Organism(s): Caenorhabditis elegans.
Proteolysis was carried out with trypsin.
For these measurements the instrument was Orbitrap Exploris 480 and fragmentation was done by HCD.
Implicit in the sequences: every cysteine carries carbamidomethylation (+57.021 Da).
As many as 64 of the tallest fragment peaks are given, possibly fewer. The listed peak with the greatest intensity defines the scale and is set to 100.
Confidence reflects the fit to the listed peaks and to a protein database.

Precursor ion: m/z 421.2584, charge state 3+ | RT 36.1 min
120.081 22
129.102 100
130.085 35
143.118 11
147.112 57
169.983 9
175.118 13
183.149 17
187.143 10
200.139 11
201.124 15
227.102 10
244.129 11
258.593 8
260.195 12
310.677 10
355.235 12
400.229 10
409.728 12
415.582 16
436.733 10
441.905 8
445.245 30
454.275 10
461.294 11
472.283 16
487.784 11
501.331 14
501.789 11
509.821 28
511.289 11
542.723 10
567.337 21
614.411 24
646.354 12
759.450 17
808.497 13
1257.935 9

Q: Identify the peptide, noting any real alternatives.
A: KDPLGHLGAIIK
Confidence: 99%

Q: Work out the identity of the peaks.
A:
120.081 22 ?
129.102 100 y1-H2O
130.085 35 y1-NH3
143.118 11 ?
147.112 57 y1
169.983 9 ?
175.118 13 ?
183.149 17 ?
187.143 10 y3 2+
200.139 11 ?
201.124 15 ?
227.102 10 b2-NH3
244.129 11 b2
258.593 8 ?
260.195 12 y2
310.677 10 ?
355.235 12 int LGAI
400.229 10 ?
409.728 12 b8 2+
415.582 16 p-NH3 3+
436.733 10 b9-NH3 2+
441.905 8 ?
445.245 30 b9 2+
454.275 10 ?
461.294 11 y9 2+
472.283 16 ?
487.784 11 ?
501.331 14 y5
501.789 11 b10 2+
509.821 28 y10 2+
511.289 11 b5
542.723 10 ?
567.337 21 y11 2+
614.411 24 ?
646.354 12 ?
759.450 17 ?
808.497 13 y8
1257.935 9 ?

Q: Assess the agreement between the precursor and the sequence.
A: Taking 421.2591 as the calculated m/z, the error equals -1.6 ppm.